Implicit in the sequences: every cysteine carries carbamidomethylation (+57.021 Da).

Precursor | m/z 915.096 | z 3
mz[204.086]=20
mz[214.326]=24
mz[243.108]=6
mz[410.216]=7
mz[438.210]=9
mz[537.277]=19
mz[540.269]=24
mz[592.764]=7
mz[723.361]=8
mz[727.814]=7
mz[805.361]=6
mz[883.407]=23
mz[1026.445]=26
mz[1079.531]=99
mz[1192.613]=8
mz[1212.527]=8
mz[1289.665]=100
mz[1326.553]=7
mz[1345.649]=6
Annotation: y6 (883.407) | y8 (1079.531) | y8 2+ (540.269) | y9 (1192.613) | y10 (1289.665) | b4 (438.210) | b5 (537.277) | b10 (1026.445) | b11 (1212.527) | b12 (1326.553) | b13 2+ (727.814) | a4 (410.216) | int(NQ) (243.108)
Candidate sequences: {"VSNHVCSAGNWNQPLPVCQEYKR": "90%"}
PTMs: only the fixed ones
Formula: C117H179N37O36S2
Theoretical neutral mass: 2742.2755 Da
Intensity explained: 83%
Bonds covered: 9 of 22
Protein: Sushi domain-containing protein (DPMN_150157, A0A9D4FFV8)
Protein's organism: Dreissena polymorpha
Observed mass: 2742.266 Da
Order taken from the database: V1-H4, C6-N10, P16-V17, C18-R23

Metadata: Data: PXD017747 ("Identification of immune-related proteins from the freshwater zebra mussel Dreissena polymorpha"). Derived from Dreissena polymorpha. The study looks for immune proteins of the zebra mussel Dreissena polymorpha by exposing pooled hemolymph ex vivo for 4 h to the protozoan Cryptosporidium parvum or to RNA poly I:C (a virus mimic), against unexposed controls. Hemocytes and plasma were analysed separately by label-free shotgun proteomics, with five replicates per condition and compartment. Cleaved with trypsin. Source instrument: Q Exactive HF.